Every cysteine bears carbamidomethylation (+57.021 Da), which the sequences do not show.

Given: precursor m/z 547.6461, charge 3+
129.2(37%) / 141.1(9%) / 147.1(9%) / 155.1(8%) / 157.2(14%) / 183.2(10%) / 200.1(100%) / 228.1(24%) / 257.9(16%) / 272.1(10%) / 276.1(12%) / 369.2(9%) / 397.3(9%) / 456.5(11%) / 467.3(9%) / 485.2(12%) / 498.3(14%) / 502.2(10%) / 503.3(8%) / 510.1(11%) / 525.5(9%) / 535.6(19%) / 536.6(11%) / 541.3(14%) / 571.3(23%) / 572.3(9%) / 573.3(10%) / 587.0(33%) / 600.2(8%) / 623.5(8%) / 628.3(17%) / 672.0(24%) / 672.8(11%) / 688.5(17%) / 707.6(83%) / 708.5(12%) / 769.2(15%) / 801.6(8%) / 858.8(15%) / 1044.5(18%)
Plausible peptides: {"NIAGIKDAGIDALIEK": 0.99}
Chemical formula: C72H125N19O24; Calculated monoisotopic mass: 1639.9145 Da; Precursor error: +1.2 ppm; Matched intensity: 54%; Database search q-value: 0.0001; Precursor neutral mass: 1639.916 Da
Ion assignments:
147.1,y1
276.1,y2
502.2,y4
573.3,y5
688.5,y6
801.6,y7
1044.5,y10
587.0,y11++
672.0,y13++
707.6,y14++
228.1,b2
129.2,y1-H2O
200.1,a2

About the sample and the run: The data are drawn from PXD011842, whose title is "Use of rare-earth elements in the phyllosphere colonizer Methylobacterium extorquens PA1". The sample under study is from Methylorubrum extorquens PA1. Sample details: strain: PA1; material: bacterial cells; setting: in planta (Arabidopsis thaliana phyllosphere). Enzyme used for proteolysis: trypsin. These are HCD spectra acquired on Orbitrap Fusion. MS2 resolution: low (0.5 m/z tolerance).